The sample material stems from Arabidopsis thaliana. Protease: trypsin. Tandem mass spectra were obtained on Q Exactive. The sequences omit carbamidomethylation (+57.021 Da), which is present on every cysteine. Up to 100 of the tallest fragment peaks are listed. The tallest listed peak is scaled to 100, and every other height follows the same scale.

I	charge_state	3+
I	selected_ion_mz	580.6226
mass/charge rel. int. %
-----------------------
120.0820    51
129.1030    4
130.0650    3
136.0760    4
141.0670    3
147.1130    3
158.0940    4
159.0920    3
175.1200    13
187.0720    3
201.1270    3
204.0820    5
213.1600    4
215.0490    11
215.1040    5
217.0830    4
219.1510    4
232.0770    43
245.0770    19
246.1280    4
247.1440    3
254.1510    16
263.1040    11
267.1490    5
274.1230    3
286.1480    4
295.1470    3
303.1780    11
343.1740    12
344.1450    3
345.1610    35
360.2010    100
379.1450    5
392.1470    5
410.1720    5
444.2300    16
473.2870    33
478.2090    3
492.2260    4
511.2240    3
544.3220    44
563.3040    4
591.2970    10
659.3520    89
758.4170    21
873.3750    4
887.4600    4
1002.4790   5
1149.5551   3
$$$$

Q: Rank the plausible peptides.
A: ACIVFFDEVDAIGGAR
Estimated confidence: 99%

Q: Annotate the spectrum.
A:
mz,ion
120.0820,Imm-F
158.0940,y1-NH3
175.1200,y1
187.0720,internal DA
204.0820,a2
213.1600,internal IV
215.1040,internal VD
217.0830,internal DE-CO
219.1510,internal VF-CO
232.0770,b2
245.0770,internal DE
246.1280,internal CI-CO
247.1440,internal VF
263.1040,internal FD
267.1490,internal FF-CO
274.1230,internal CI
286.1480,y3-NH3
295.1470,internal FF
303.1780,y3
343.1740,y4-NH3
344.1450,internal DEV
345.1610,b3
360.2010,y4
392.1470,internal FDE
410.1720,internal FFD
444.2300,b4
473.2870,y5
544.3220,y6
563.3040,a5
591.2970,b5
659.3520,y7
758.4170,y8
887.4600,y9
1002.4790,y10
1149.5551,y11

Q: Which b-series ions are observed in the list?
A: b2, b3, b4 and b5.